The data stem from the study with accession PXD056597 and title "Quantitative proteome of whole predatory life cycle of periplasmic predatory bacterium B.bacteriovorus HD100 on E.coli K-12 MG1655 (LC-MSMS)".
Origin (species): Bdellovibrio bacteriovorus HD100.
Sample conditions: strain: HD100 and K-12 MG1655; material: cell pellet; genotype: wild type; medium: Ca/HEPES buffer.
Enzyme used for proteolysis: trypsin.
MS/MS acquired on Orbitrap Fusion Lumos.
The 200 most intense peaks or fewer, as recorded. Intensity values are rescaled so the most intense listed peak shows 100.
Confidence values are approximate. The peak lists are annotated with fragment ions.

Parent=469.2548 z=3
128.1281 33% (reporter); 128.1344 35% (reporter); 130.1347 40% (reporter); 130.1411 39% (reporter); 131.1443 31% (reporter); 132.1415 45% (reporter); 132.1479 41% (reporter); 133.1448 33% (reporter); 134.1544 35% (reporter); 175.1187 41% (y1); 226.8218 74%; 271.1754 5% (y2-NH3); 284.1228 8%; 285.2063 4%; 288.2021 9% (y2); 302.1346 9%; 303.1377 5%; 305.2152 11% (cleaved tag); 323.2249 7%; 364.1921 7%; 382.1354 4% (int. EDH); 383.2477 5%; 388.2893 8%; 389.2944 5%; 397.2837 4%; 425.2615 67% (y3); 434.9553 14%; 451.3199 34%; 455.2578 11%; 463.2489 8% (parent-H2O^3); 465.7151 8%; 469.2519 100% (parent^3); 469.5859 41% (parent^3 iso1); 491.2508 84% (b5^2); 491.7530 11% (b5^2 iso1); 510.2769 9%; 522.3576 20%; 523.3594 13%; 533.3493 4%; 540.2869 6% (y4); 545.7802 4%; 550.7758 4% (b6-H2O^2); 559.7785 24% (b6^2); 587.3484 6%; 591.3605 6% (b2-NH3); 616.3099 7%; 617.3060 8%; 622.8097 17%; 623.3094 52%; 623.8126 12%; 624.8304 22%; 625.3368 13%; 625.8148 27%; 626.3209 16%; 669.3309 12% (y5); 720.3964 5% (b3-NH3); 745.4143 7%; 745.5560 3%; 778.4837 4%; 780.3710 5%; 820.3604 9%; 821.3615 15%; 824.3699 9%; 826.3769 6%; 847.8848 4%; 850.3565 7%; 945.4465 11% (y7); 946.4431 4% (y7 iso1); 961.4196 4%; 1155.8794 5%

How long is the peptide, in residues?
A total of 8 residues.

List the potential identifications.
(tmtpro)-RFEEDHLR
Posterior probability: 0.99

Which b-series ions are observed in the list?
b5 and b6.

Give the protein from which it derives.
Poly A polymerase (Bd1820, Q6MM27), residues 156 to 163.

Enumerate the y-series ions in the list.
y1, y2, y3, y4, y5 and y7.

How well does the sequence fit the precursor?
The mass error is -0.6 ppm, as the calculated m/z is 469.2551.